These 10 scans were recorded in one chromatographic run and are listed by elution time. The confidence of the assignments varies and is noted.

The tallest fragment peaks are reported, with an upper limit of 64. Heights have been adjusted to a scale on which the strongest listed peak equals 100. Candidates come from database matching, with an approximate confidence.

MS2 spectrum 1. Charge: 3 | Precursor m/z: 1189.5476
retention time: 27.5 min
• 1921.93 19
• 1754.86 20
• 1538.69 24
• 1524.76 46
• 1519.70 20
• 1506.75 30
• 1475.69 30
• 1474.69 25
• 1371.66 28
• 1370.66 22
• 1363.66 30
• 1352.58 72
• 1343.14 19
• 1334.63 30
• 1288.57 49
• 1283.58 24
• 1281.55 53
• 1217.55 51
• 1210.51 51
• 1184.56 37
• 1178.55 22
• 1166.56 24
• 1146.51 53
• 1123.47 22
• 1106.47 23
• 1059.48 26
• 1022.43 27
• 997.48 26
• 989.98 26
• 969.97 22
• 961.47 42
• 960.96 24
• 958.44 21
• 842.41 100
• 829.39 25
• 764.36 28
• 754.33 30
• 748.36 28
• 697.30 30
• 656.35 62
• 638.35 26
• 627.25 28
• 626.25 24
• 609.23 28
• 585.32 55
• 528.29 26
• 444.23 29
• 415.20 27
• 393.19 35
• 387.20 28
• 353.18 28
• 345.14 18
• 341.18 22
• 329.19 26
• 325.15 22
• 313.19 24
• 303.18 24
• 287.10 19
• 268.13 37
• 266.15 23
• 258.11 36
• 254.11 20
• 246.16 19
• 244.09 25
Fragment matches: 244.09 -> b3-H2O, 246.16 -> y2, 329.19 -> y3-CH4SO, 345.14 -> b4-H2O, 393.19 -> y3, 444.23 -> y4-CH4SO, 1022.43 -> y8, 1059.48 -> y9-CH4SO, 1106.47 -> b11, 1123.47 -> y9, 1146.51 -> y10-CH4SO, 1210.51 -> y10, 1217.55 -> y11-CH4SO, 1281.55 -> y11, 1352.58 -> y12, 1371.66 -> y26-NH3 2+, 1474.69 -> y14-CH4SO, 1475.69 -> y14-CH4SO iso1, 1538.69 -> y14
Possible sequences: {"SSSTGEQETQAPKPEVSPSVSVAASTEQQEDM(ox)AR isolated at M+2": 0.85, "none of these": 0.15}
Intensity explained: 32% | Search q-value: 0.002 | Protein match: non-specific serine/threonine protein kinase (CDC42BPB, A0ABI7X6C2) | Residues: 968-1001 | Neutral mass: 3565.621 Da (M+2 peak)

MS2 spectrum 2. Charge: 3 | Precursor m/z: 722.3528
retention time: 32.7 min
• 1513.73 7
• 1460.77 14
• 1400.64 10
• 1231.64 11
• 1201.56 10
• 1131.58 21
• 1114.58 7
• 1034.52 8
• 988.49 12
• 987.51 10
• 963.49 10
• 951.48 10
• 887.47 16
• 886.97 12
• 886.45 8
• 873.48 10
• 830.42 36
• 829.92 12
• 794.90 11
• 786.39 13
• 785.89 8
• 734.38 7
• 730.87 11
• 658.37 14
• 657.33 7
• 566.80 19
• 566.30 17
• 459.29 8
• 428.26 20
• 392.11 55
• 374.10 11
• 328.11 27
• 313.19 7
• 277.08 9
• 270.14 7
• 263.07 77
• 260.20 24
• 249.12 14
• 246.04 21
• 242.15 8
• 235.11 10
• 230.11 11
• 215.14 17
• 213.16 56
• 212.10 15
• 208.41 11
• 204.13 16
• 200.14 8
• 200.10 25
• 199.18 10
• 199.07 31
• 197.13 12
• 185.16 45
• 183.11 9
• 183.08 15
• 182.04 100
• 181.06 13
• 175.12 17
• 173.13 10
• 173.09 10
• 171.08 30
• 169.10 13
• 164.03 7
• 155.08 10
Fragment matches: 199.07 -> b2-CH4SO, 260.20 -> y2, 263.07 -> b2, 313.19 -> int(IAQ), 328.11 -> b3-CH4SO, 374.10 -> b3-H2O, 392.11 -> b3, 459.29 -> y4, 730.87 -> y12 2+, 785.89 -> y13-H2O 2+, 786.39 -> y13-NH3 2+, 794.90 -> y13 2+, 830.42 -> y14 2+, 873.48 -> y7, 886.97 -> y15 2+, 887.47 -> y15 2+ iso1, 951.48 -> y16 2+
Possible sequences: {"DM(ox)EIAQTQ(deam)EEVREEAQLK isolated at M+1": 0.60, "DM(ox)EIAQTQEEVREEAQLK isolated at M+2": 0.15, "DM(ox)EIAQ(deam)TQEEVREEAQLK isolated at M+1": 0.10}
Protein match: Microtubule-associated protein (MAP4, A0ABI8AQJ9) | Residues: 574-591 | Neutral mass: 2164.037 Da (M+1 peak)

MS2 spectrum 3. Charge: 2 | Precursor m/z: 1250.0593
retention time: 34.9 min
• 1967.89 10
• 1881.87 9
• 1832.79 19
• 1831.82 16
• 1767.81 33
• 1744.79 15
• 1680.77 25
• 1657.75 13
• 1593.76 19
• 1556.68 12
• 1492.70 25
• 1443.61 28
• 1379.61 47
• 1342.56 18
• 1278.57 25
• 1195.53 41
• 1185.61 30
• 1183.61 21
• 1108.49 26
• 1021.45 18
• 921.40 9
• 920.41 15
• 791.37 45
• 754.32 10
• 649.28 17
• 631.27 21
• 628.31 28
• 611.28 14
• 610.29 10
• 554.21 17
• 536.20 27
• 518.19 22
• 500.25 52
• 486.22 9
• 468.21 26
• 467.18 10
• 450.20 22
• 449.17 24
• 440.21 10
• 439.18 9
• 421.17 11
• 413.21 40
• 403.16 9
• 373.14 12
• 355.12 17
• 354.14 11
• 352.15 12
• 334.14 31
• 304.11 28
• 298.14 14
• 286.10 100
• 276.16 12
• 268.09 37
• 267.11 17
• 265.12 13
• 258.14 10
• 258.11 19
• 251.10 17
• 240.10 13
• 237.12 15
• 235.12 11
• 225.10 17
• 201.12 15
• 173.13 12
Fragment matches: 173.13 -> int(SL-CO), 201.12 -> int(SL), 225.10 -> int(SH), 237.12 -> int(TY-CO), 251.10 -> int(YS), 258.14 -> y2-H2O, 265.12 -> int(TY), 267.11 -> int(HE), 276.16 -> y2, 286.10 -> b3-H2O, 304.11 -> b3, 334.14 -> int(STY-H2O), 352.15 -> int(STY), 354.14 -> int(SHE), 403.16 -> int(EYQ-H2O), 413.21 -> y3, 421.17 -> int(EYQ), 439.18 -> a4, 449.17 -> b4-H2O, 467.18 -> b4, 500.25 -> y4, 536.20 -> b5-H2O, 554.21 -> b5, 610.29 -> y5-H2O, 611.28 -> y5-NH3, 628.31 -> y5, 649.28 -> b6-H2O, 754.32 -> b7, 791.37 -> y6, 920.41 -> y7, 1108.49 -> y9, 1195.53 -> y10, 1278.57 -> y11-CH4SO, 1342.56 -> y11, 1379.61 -> y12-CH4SO, 1443.61 -> y12, 1492.70 -> y13-CH4SO, 1556.68 -> y13, 1657.75 -> y14, 1680.77 -> y15-CH4SO, 1767.81 -> y16-CH4SO, 1831.82 -> y16
Possible sequences: {"DSTYSLSSTLTM(ox)SSTEYQSHEK isolated at M+1": 0.99}
Intensity explained: 72% | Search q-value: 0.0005 | Neutral mass: 2498.104 Da (M+1 peak)

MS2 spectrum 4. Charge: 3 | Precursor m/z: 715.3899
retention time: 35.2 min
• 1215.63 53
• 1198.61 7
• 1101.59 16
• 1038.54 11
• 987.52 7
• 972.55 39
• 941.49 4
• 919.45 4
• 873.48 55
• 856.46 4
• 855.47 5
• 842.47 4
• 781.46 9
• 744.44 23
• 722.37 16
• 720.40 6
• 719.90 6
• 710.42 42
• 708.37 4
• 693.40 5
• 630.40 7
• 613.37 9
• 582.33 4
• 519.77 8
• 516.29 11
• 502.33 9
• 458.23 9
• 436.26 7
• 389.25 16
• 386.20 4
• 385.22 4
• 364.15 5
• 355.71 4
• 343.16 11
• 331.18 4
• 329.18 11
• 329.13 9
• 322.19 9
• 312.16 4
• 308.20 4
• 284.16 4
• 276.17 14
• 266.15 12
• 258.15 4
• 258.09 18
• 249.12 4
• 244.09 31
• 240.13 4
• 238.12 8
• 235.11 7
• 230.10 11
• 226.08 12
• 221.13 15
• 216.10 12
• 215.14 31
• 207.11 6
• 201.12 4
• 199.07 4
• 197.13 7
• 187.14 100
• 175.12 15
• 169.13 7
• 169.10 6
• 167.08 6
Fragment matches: 258.15 -> y2-NH3, 355.71 -> y6 2+, 385.22 -> y3-H2O, 386.20 -> y3-NH3, 519.77 -> y9 2+, 613.37 -> y5, 710.42 -> y6, 722.37 -> b6, 781.46 -> y7, 941.49 -> y8, 987.52 -> b9-H2O, 1038.54 -> y9
Possible sequences: {"KTYITDPVSVPC(cam)APPLQQK isolated at M+2": 0.90}
Intensity explained: 15% | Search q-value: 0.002 | Protein match: LIM zinc-binding domain-containing protein (LPP, A0ABI8AAJ6) | Residues: 378-396 | Neutral mass: 2143.148 Da (M+2 peak)

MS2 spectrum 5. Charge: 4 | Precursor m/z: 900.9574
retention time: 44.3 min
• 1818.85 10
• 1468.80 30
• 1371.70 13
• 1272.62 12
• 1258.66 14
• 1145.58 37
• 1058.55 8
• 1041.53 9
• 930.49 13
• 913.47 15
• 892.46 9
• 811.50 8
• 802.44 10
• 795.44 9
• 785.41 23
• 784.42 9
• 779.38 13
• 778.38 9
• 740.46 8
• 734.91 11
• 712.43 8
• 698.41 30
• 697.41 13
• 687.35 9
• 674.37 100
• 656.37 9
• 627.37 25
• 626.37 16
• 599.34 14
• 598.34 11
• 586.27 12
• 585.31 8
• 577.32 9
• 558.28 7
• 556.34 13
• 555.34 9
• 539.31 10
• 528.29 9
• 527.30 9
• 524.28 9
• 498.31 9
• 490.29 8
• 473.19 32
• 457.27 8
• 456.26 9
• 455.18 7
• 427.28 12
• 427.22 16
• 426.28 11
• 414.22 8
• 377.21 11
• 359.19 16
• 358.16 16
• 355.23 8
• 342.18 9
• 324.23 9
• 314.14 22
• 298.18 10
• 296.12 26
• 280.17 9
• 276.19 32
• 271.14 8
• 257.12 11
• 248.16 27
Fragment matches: 248.16 -> y2, 257.12 -> int(QQ), 280.17 -> int(PTV-H2O), 296.12 -> int(PSE-H2O), 298.18 -> int(PTV), 314.14 -> int(PSE), 324.23 -> int(PLL), 358.16 -> b3, 359.19 -> y3-H2O, 377.21 -> y3, 426.28 -> int(KPTV), 427.22 -> int(SEPL), 455.18 -> b4-H2O, 473.19 -> b4, 490.29 -> y4, 524.28 -> int(PSEPL), 558.28 -> a5, 577.32 -> y5, 586.27 -> b5, 656.37 -> y6-H2O, 674.37 -> y6, 734.91 -> y13 2+, 784.42 -> y7-H2O, 785.41 -> y7-NH3, 802.44 -> y7, 913.47 -> y8-NH3, 930.49 -> y8, 1041.53 -> y9-NH3, 1058.55 -> y9, 1145.58 -> y10, 1258.66 -> y11, 1272.62 -> b12, 1468.80 -> y13
Possible sequences: {"DLEDLGGM(ox)KPTVVTSSGNPSEPLLSQQQPSLETK isolated at M+2": 0.45, "DLEDLGGM(ox)KPTVVTSSGN(deam)PSEPLLSQQQPSLETK isolated at M+1": 0.30, "DLEDLGGMKP(ox)TVVTSSGNPSEPLLSQQQPSLETK isolated at M+2": 0.10}
Protein match: Anion exchange protein (SLC4A1, A0ABI7ZBZ1) | Residues: 202-235 | Neutral mass: 3599.800 Da (M+2 peak)

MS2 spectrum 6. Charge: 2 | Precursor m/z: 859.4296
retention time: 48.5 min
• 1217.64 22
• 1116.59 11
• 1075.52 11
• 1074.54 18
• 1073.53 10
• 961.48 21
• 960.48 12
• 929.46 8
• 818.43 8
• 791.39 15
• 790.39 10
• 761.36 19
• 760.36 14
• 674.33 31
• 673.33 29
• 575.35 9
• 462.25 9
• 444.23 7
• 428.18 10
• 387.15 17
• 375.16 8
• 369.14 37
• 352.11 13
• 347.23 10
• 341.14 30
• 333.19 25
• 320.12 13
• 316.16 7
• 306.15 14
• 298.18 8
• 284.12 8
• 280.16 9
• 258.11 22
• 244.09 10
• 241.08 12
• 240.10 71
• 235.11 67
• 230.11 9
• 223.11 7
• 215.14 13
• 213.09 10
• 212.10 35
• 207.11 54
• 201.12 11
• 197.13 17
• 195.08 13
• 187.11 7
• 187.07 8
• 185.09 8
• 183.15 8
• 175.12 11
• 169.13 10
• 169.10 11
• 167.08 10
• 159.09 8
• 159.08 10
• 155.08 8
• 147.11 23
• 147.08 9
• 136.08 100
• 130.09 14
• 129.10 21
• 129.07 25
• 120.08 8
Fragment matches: 129.10 -> y1-H2O, 130.09 -> y1-NH3, 147.11 -> y1, 230.11 -> a2, 240.10 -> b2-H2O, 241.08 -> b2-NH3, 258.11 -> b2, 347.23 -> y3, 369.14 -> b3-H2O, 387.15 -> b3, 462.25 -> y4, 575.35 -> y5, 818.43 -> y7, 929.46 -> y8-NH3, 1116.59 -> y10, 1217.64 -> y11
Possible sequences: {"EQEITGLQNELDSLK isolated at M+1": 0.99}
Intensity explained: 27% | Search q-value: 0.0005 | Protein match: Ribosome receptor lysine/proline rich domain-containing protein (KTN1, A0ABI7YP03) | Residues: 982-996 | Neutral mass: 1716.845 Da (M+1 peak)

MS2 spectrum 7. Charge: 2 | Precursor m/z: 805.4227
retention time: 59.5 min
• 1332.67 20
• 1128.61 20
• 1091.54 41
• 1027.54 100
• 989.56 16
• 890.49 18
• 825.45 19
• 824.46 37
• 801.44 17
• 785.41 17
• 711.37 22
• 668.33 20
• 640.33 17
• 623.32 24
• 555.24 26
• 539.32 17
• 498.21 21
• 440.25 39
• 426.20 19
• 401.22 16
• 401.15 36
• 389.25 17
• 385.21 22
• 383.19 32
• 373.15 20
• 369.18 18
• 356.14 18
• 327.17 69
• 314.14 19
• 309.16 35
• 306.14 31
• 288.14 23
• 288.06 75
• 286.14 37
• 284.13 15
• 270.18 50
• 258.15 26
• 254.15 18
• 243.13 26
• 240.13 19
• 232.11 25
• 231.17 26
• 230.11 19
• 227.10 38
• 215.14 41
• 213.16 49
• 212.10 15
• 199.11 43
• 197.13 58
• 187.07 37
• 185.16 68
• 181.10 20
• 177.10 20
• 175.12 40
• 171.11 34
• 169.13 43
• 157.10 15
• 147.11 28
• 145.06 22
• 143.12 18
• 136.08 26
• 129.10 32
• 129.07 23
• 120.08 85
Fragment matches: 120.08 -> imm F, 175.12 -> y1, 185.16 -> a2, 213.16 -> b2, 270.18 -> b3, 623.32 -> y5, 801.44 -> y7-CH4SO, 1027.54 -> y9-CH4SO, 1091.54 -> y9
Possible sequences: {"VLGFTPEEITSM(ox)LR isolated at M+1": 0.75, "none of these": 0.25}
Neutral mass: 1608.831 Da (M+1 peak)

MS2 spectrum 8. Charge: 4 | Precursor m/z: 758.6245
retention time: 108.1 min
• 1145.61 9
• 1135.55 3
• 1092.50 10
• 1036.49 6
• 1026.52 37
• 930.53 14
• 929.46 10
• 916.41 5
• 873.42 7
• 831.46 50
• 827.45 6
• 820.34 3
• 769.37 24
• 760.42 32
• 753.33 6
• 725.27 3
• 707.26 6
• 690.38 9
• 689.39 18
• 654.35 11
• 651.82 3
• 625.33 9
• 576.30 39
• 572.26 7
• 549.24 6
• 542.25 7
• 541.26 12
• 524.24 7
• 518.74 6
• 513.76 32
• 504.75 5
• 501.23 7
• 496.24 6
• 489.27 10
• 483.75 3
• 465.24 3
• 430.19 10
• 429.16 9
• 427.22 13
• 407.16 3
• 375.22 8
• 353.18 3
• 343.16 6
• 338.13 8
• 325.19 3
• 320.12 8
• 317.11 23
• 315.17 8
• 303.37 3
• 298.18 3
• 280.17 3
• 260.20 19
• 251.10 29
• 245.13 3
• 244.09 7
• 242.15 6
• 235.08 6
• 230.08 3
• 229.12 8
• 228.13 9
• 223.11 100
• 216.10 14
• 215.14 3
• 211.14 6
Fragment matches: 216.10 -> int(SQ), 223.11 -> a2, 228.13 -> int(NL), 229.12 -> int(LD), 230.08 -> int(ND), 242.15 -> int(VAA), 244.09 -> int(EN), 251.10 -> b2, 260.20 -> y2, 280.17 -> int(PSL-H2O), 298.18 -> int(PSL), 315.17 -> int(SQV), 317.11 -> int(SND), 320.12 -> b3-H2O, 338.13 -> b3, 343.16 -> int(NLD), 375.22 -> y3, 407.16 -> b4-H2O, 427.22 -> int(PSLE), 430.19 -> int(ISND), 489.27 -> y4, 541.26 -> int(PSLEN), 576.30 -> y5, 689.39 -> y6, 725.27 -> b8-H2O, 760.42 -> y7, 831.46 -> y8, 930.53 -> y9, 1145.61 -> y11
Possible sequences: {"SYSSSSGSLM(ox)PSLENLDLSQVAAISNDLK isolated at M+2": 0.70, "SYSSSSGSLM(ox)PSLEN(deam)LDLSQVAAISNDLK isolated at M+1": 0.15, "SYSSSSGSLMP(ox)SLENLDLSQVAAISNDLK isolated at M+2": 0.05}
Protein match: Neurofilament light polypeptide (NEFL, A0ABI7YWN3) | Residues: 77-105 | Neutral mass: 3030.469 Da (M+2 peak)

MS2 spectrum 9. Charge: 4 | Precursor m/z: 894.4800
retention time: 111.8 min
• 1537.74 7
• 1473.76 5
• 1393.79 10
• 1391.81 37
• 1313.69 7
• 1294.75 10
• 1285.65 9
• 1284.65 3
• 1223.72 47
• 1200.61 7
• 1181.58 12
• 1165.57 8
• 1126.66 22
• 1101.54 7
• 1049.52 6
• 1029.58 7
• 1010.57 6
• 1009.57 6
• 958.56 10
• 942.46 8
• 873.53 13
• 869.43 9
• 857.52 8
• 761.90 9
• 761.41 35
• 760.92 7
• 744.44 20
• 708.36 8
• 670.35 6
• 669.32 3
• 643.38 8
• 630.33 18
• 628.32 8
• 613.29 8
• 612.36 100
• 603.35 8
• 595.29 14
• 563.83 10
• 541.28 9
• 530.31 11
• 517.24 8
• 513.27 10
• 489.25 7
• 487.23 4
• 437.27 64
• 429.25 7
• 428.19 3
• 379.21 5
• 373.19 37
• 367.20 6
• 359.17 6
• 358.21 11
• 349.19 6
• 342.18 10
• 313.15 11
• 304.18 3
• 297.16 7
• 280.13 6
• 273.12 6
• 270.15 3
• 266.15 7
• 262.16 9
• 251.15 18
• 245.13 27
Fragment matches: 245.13 -> a3, 266.15 -> int(PAP), 270.15 -> int(APT), 273.12 -> b3, 297.16 -> int(QPA), 313.15 -> int(TNP), 358.21 -> int(PFL), 367.20 -> int(PPAT), 373.19 -> int(PFQ), 487.23 -> int(NPFQ), 489.25 -> a5, 513.27 -> y4-NH3, 517.24 -> b5, 530.31 -> y4, 541.28 -> int(PFQPA), 563.83 -> y10 2+, 603.35 -> y11-H2O 2+, 612.36 -> y11 2+, 613.29 -> b6-NH3, 630.33 -> b6, 643.38 -> y5, 744.44 -> y6, 857.52 -> y7, 942.46 -> b10, 958.56 -> y8, 1029.58 -> y9, 1126.66 -> y10, 1223.72 -> y11, 1294.75 -> y12, 1391.81 -> y13
Possible sequences: {"ASNPFLPSGAPTTGPSITNPFQPAPPATLTLNQLR isolated at M+1": 0.65, "ASNPFLPSGAPTTGPSITNPFQ(deam)PAPPATLTLNQLR": 0.15, "ASNPFLPSGAPTTGPSITN(deam)PFQPAPPATLTLNQLR": 0.10}
Protein match: ENTH domain-containing protein (EPN1, A0ABI7ZUU4) | Residues: 566-600 | Neutral mass: 3573.891 Da (M+1 peak)

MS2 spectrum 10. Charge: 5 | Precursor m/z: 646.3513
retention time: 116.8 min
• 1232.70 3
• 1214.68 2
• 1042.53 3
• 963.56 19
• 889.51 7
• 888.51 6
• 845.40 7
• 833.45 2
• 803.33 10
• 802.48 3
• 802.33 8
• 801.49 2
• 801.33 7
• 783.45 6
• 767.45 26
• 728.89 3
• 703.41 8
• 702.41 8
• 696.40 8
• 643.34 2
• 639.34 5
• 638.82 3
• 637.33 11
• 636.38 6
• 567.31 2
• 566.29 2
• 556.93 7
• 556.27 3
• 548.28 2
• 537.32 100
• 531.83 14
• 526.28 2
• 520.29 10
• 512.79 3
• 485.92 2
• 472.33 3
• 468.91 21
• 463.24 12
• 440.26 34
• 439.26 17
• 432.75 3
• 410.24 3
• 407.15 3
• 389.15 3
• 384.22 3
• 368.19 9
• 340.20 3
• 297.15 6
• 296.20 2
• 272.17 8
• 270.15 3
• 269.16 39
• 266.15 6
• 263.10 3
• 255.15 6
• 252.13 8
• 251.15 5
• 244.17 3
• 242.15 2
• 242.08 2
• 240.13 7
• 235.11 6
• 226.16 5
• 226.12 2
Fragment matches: 226.12 -> int(GAP), 226.16 -> b2, 235.11 -> int(DF-CO), 240.13 -> int(PAA), 252.13 -> int(PTA-H2O), 255.15 -> y2-NH3, 263.10 -> int(DF), 266.15 -> int(PPA), 269.16 -> y5 2+, 270.15 -> int(PTA), 272.17 -> y2, 297.15 -> int(PAAG), 368.19 -> int(PAAGA), 384.22 -> b9 2+, 407.15 -> int(DFGS), 410.24 -> int(PAAGL), 432.75 -> b10 2+, 439.26 -> int(PLLD), 440.26 -> y4, 520.29 -> y5-NH3, 537.32 -> y5, 636.38 -> y6, 643.34 -> int(PLLDFG), 696.40 -> b8, 767.45 -> b9, 783.45 -> y7, 963.56 -> b11, 1042.53 -> y10, 1214.68 -> b14-H2O, 1232.70 -> b14
Possible sequences: {"KPAAGLSAAPVPTAPAAGAPLLDFGSDFVPPAPR isolated at M+1": 0.90}
Intensity explained: 66% | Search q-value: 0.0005 | Protein match: Reticulon (RTN4, A0ABI7VS56) | Residues: 59-92 | Neutral mass: 3226.720 Da (M+1 peak)

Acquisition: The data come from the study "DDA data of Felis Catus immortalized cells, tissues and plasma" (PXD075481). Sample organism: Felis catus. Conditions of this sample: material: brain tissue; health: healthy. Proteins were digested with trypsin. MS/MS on Q Exactive HF, fragmentation by HCD.